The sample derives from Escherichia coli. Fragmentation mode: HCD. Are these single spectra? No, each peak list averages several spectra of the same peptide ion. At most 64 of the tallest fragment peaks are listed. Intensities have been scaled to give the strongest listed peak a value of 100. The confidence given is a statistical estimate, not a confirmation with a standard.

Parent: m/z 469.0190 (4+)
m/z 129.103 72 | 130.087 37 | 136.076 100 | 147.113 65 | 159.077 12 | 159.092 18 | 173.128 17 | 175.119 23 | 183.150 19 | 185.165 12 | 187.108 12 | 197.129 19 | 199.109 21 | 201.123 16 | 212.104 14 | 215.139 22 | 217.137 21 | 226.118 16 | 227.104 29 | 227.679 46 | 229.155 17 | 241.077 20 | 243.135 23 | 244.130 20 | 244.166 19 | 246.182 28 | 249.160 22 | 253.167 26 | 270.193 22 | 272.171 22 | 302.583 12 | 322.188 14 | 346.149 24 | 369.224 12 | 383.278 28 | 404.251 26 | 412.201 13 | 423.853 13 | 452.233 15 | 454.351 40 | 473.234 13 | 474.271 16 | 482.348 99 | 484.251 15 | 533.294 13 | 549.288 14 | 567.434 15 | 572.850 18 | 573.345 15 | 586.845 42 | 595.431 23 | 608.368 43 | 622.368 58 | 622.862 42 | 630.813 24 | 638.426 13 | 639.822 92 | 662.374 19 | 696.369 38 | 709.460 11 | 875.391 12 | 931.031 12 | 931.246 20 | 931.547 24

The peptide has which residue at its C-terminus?
K, lysine.

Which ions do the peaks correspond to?
147.113 = y1 +K, 246.182 = y2 +V, 404.251 = y4 +GT, 533.294 = y5 +E, 639.822 = y11 2+, 696.369 = y12 2+ +I, 270.193 = b2 +LR, 383.278 = b3 +L, 482.348 = b4 +V, 595.431 = b5 +I, 586.845 = b9 2+, 622.368 = b10 2+ +A, 129.103 = y1-H2O, 130.087 = y1-NH3, 229.155 = y2-NH3, 549.288 = y10-H2O 2+, 630.813 = y11-H2O 2+, 253.167 = b2-NH3, 662.374 = b11-NH3 2+, 454.351 = a4, 567.434 = a5, 159.077 = internal GT, 173.128 = internal TV-CO, 199.109 = internal PE-CO, 201.123 = internal TV, 227.104 = internal PE, 136.076 = immonium Y, 622.862 = b10 2+ M+1

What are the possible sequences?
LRLVIYEREAPEGTVK
Estimated probability: 99%
Lower-ranked matches: none

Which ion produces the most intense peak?
Peak at m/z 136.076, assigned immonium Y: the immonium ion of tyrosine.

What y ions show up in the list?
y1, y2, y4, y5, y11 and y12.